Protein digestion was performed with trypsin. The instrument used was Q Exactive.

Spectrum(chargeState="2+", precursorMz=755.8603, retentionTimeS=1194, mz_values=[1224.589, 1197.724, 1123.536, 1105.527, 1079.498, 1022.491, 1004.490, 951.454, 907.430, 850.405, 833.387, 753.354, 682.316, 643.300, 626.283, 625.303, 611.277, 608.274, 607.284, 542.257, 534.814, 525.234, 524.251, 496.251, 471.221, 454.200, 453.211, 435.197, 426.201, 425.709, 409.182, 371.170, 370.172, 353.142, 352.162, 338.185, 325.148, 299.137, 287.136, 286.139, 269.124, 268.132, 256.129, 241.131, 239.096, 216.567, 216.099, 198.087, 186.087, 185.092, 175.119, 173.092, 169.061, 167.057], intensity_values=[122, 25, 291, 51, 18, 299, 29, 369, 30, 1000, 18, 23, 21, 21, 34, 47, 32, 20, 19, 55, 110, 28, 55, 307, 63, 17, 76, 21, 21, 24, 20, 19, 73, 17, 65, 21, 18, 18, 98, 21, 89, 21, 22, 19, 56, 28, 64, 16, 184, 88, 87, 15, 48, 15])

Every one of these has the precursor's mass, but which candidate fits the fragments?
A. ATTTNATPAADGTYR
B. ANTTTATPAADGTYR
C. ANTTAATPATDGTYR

B. Matched b and y ions by option: 11 for A, 14 for B and 8 for C.

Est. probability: 0.99
Ion assignments: 169.061 is b2-NH3, 173.092 is int(TA), 175.119 is y1, 186.087 is b2, 198.087 is int(NT-H2O), 216.099 is int(NT), 269.124 is b3-H2O, 287.136 is b3, 338.185 is y2, 370.172 is b4-H2O, 425.709 is y8^2, 471.221 is b5-H2O, 496.251 is y4, 542.257 is b6-H2O, 611.277 is y5, 643.300 is b7-H2O, 682.316 is y6, 753.354 is y7, 833.387 is y8-NH3, 850.405 is y8, 951.454 is y9, 1022.491 is y10, 1105.527 is y11-H2O, 1123.536 is y11, 1224.589 is y12